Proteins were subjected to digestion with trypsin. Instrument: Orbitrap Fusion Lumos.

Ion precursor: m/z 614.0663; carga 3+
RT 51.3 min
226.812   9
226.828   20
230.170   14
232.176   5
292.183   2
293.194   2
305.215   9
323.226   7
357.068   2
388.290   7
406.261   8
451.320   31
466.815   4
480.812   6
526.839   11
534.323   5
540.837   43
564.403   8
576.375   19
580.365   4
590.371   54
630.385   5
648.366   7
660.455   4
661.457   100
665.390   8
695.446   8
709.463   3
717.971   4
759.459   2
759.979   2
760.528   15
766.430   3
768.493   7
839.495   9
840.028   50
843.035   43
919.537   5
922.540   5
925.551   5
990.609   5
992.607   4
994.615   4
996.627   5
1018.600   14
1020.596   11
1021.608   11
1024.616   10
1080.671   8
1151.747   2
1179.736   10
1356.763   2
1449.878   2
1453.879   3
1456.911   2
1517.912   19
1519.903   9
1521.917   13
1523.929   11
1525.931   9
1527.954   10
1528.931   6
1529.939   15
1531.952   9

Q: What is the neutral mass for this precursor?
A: 1839.177 Da, which is the difference m/z − 1.00728 multiplied by 3.

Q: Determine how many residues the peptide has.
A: Number of residues: 8.

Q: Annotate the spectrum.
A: y3 661.457, b5++ 590.371, b4++ 540.837, y1 451.320, y4 760.528, b5 1179.736, tag ion 305.215, b7++ 695.446, b1 406.261, y2 564.403, b4 1080.671, b3 648.366, b2 534.323, b6-NH3++ 630.385, y7++ 717.971, y7-NH3++ 709.463, a5 1151.747

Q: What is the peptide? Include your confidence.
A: [TMTpro]-TQNK[TMTpro]VPLK[TMTpro]
Confidence in the match: 99%
Other possibilities: none in contention

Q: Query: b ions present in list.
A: b1, b2, b3, b4, b5 and b7.